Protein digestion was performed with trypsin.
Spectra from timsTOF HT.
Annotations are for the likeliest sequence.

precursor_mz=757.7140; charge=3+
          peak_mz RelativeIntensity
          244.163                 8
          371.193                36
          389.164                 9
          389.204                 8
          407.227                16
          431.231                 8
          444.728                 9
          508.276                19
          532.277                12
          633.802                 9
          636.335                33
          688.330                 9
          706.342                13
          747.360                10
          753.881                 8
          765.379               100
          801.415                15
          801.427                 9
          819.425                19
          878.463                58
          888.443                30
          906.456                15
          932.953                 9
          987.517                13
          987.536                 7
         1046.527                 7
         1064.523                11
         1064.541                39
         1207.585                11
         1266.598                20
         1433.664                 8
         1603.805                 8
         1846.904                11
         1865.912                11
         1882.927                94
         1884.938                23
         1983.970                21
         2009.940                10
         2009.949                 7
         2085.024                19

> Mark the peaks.
244.163 → y2 +PK
407.227 → y3 +Y
508.276 → y4 +T
636.335 → y5 +Q
765.379 → y6 +E
878.463 → y7 +I
1064.541 → y8 +W
1266.598 → y10 +SD
633.802 → y10++
1882.927 → y16
1983.970 → y17 +T
2085.024 → y18 +T
389.204 → b4
706.342 → b7 +PYG
819.425 → b8 +I
906.456 → b9 +S
1207.585 → b12 +VSD
747.360 → y6-H2O
1046.527 → y8-H2O
1865.912 → y16-NH3
932.953 → y16-H2O++
371.193 → b4-H2O
688.330 → b7-H2O
801.415 → b8-H2O
888.443 → b9-H2O
987.517 → b10-H2O
1846.904 → b17-H2O
2009.949 → b18-H2O
389.164 → SVSD internal
431.231 → PYGI internal

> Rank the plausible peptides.
SVTTPYGISVSDWIEQTYPK (prob. 0.99)

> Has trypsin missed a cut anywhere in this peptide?
Missed sites: 0.

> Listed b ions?
b4, b7, b8, b9 and b12.

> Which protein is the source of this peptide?
Capsid and scaffold protein (A0A6M4B771, Pseudomonas phage), residues 274 to 293.

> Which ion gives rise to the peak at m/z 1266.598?
The peak at m/z 1266.598 comes from y10, that is, the last 10 residues (SDWIEQTYPK), charge 1+.